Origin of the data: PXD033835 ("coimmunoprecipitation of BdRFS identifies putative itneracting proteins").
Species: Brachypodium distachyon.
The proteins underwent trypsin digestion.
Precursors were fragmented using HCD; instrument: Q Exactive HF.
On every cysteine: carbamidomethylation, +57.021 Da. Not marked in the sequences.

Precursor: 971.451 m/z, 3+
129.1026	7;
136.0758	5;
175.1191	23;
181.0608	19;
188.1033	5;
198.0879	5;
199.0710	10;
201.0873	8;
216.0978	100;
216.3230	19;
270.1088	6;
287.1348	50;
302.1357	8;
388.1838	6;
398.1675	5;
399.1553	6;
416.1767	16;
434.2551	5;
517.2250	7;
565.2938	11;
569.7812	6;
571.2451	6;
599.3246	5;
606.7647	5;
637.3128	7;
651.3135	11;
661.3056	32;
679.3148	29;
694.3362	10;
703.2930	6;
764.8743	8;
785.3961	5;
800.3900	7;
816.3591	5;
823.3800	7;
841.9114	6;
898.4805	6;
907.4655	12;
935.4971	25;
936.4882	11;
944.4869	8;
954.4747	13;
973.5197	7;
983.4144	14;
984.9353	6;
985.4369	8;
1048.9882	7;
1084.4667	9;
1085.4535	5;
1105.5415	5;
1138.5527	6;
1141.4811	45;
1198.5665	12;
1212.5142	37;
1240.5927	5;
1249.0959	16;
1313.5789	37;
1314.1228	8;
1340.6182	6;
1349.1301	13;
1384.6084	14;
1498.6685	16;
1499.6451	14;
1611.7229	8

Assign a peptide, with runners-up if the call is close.
SQAETGEIKGHYLNATAGTCEEMMKR
Confidence: high
Other candidates: none close

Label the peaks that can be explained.
136.0758	imm Y
175.1191	y1
188.1033	a2
198.0879	b2-H2O
199.0710	b2-NH3
201.0873	int(AE)
216.0978	b2
270.1088	b3-NH3
287.1348	b3
302.1357	int(AET)
388.1838	a4
398.1675	b4-H2O
399.1553	b4-NH3
416.1767	b4
434.2551	y3
517.2250	b5
565.2938	y4
569.7812	b11^2
571.2451	y9^2
606.7647	y10^2
651.3135	b12^2
694.3362	y5
703.2930	b7
764.8743	b14^2
800.3900	b15^2
816.3591	b8
823.3800	y6
841.9114	b16-H2O^2
944.4869	b9
983.4144	y7
984.9353	y17^2
985.4369	y17^2 13C
1048.9882	y18^2
1084.4667	y8
1105.5415	y19^2
1138.5527	b11
1141.4811	y9
1198.5665	y21^2
1212.5142	y10
1240.5927	y22-NH3^2
1249.0959	y22^2
1313.5789	y11
1340.6182	y24-NH3^2
1349.1301	y24^2
1384.6084	y12
1498.6685	y13
1611.7229	y14